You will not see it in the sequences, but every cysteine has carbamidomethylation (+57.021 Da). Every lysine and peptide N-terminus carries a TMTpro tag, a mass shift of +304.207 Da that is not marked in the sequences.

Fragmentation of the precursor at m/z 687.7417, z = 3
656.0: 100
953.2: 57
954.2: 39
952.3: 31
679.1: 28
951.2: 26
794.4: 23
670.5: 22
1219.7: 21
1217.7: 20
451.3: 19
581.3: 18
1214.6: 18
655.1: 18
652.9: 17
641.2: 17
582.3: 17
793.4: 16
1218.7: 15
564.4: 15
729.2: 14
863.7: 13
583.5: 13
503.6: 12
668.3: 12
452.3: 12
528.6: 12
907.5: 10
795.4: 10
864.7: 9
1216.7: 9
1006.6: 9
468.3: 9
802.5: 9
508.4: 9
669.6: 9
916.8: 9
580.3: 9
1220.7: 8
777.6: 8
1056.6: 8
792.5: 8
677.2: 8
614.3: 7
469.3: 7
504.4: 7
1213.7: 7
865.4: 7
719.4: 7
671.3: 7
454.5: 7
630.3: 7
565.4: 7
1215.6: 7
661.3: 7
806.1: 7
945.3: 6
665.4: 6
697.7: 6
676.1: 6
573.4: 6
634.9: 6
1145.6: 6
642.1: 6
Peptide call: KGIVCNLCGK
Reliability: fairly confident
Modified residues: only the fixed ones
Calculated mass: 2060.2056 Da
Mass error: -1.1 ppm
Intensity explained: 16%
Bonds covered: 7 of 9
Organism: Homo sapiens
Residues the ladder does not order: K1-G2, C5-N6
Ion assignments: 451.3 [y1] | 508.4 [y2] | 668.3 [y3] | 528.6 [y6^2] | 794.4 [b2] | 907.5 [b3] | 454.5 [b3^2] | 1006.6 [b4] | 641.2 [b6^2] | 697.7 [b7^2] | 806.1 [b9^2] | 795.4 [b2 M+1]

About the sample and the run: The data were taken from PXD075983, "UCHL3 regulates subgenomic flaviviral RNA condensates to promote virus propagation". Material from Homo sapiens was analysed. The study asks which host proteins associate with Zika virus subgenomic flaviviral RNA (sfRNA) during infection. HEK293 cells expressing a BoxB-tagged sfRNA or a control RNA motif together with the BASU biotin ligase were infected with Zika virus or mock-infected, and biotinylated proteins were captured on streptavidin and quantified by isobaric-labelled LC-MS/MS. Experimental condition: strain: HEK293; material: streptavidin pulldown of cell lysate; extract: biotinylated proteins (BASU proximity labelling, streptavidin enrichment); mixed conditions: ZIKV sfRNA-BoxB or control RNA motif, Zika virus or mock infection. The proteins had been digested by trypsin. Note that the data were acquired on Q Exactive HF with CID fragmentation. Fragments were measured at unit resolution, so match them within 0.5 m/z.